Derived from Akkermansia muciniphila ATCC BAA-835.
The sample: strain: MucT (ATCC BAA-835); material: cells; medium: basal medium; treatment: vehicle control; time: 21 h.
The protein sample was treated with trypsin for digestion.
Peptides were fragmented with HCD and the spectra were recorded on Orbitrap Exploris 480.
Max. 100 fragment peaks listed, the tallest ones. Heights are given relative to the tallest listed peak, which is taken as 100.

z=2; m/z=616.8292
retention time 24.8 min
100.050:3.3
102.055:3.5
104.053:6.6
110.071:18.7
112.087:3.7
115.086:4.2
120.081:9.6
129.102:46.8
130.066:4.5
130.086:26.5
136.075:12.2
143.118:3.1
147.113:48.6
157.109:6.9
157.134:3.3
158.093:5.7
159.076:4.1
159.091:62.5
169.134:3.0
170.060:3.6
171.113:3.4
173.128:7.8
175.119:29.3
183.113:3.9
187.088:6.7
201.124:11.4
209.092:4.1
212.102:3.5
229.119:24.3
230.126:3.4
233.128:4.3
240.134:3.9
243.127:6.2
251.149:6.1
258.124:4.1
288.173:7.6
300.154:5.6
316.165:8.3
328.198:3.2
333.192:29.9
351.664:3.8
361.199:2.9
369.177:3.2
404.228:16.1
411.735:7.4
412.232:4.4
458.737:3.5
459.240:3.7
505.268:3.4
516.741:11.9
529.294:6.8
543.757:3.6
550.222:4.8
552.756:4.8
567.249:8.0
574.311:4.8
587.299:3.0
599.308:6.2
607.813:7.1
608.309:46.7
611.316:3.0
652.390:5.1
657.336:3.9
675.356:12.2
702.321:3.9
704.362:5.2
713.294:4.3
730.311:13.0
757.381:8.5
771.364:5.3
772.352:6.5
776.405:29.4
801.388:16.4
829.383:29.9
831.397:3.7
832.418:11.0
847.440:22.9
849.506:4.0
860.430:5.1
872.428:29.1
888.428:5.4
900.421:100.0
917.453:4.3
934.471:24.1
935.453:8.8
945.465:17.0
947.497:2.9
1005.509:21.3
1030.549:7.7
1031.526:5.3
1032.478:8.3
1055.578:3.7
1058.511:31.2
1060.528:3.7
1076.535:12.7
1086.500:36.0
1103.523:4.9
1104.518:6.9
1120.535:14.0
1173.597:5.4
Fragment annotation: y(1)+ at 175.119, y(6)+ at 704.362, y(8)+ at 832.418, y(10)+ at 1076.535, b(5)+ at 529.294, b(7)+ at 757.381, b(8)+ at 888.428, b(9)+ at 945.465, b(10)+ at 1058.511, y(1)-H2O+ at 157.109, y(1)-NH3+ at 158.093, y(3)-NH3+ at 328.198, y(4)-NH3+ at 459.240, a(8)+ at 860.430, a(9)+ at 917.453, precursor-H2O++ at 607.813, precursor-NH3++ at 608.309, immonium M at 104.053, immonium R-NH3 at 112.087
Assignment: RMIGAPMMGIR
Confidence in the match: highly likely, 90%
Modifications: none
Molecular formula: C51H93N17O12S3
Calculated mass: 1231.6352 Da
Bonds covered: 7 of 10
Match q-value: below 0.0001
Taxon: Akkermansia muciniphila
Neutral mass: 1231.644 Da
Order not shown by the fragments: M2-I3, G4-A5, P6-M7